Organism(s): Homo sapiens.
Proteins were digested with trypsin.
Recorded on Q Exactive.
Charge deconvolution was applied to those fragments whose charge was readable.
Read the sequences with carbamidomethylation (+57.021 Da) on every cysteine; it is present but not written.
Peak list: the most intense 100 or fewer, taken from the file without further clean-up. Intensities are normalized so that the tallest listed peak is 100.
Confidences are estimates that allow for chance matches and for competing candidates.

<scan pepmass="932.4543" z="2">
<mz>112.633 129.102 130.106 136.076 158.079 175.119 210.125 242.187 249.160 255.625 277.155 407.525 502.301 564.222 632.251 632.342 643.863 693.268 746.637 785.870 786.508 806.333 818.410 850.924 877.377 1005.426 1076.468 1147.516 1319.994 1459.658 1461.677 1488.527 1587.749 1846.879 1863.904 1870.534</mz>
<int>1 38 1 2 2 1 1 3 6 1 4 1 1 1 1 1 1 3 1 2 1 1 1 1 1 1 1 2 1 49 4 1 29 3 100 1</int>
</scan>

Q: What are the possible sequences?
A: YLKPSQAAQAIENCDR
Match probability: 99%

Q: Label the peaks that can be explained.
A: 1863.904 prec | 1459.658 y13 | 1587.749 y14 | 249.160 a2 | 277.155 b2 | 242.187 int(LK) | 693.268 y5 | 1147.516 y10 | 136.076 imm Y | 785.870 y14-NH3 2+ | 806.333 y6 | 502.301 b4 | 175.119 y1 | 564.222 y4 | 877.377 y7 | 1076.468 y9 | 1005.426 y8 | 850.924 y15 2+

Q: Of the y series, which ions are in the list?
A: y1, y4, y5, y6, y7, y8, y9, y10, y13, y14 and y15.

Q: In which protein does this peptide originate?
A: RNA-binding protein 45 (RBM45, Q8IUH3), residues 168 to 183.

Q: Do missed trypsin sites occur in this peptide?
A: Missed cleavages: none.